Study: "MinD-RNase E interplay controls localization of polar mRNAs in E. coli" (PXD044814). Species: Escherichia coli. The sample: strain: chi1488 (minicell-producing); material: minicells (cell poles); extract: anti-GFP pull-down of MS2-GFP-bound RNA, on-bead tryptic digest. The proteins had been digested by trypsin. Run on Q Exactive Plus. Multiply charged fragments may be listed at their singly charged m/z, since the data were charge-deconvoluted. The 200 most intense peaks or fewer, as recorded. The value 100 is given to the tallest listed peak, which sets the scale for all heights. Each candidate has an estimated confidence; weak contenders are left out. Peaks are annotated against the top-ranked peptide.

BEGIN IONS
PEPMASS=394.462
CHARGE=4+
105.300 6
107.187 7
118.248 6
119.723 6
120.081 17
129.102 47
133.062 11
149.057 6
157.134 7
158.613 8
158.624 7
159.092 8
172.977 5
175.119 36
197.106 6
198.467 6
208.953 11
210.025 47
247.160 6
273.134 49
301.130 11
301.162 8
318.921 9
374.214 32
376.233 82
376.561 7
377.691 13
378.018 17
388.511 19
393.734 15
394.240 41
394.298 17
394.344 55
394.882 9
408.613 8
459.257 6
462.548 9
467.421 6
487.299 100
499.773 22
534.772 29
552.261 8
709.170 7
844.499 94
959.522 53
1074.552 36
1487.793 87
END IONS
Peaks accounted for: 175.119 is y1 +R, 844.499 is y7, 959.522 is y8 +D, 1074.552 is y9 +D, 1487.793 is y13, 301.162 is b3 +SGR, 552.261 is b10^2+
Candidate: SGRLSDDSRELLAR (confident)
Modified residues: none
Chemical formula: C63H111N23O24
Calculated monoisotopic mass: 1573.8172 Da
Intensity explained: 29%
Bonds covered: 7 of 13
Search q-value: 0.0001
Source protein: ATP phosphoribosyltransferase (hisG, Q8X8T4)
Position in protein: 14-27
Organism: Escherichia coli
Measured neutral mass: 1573.819 Da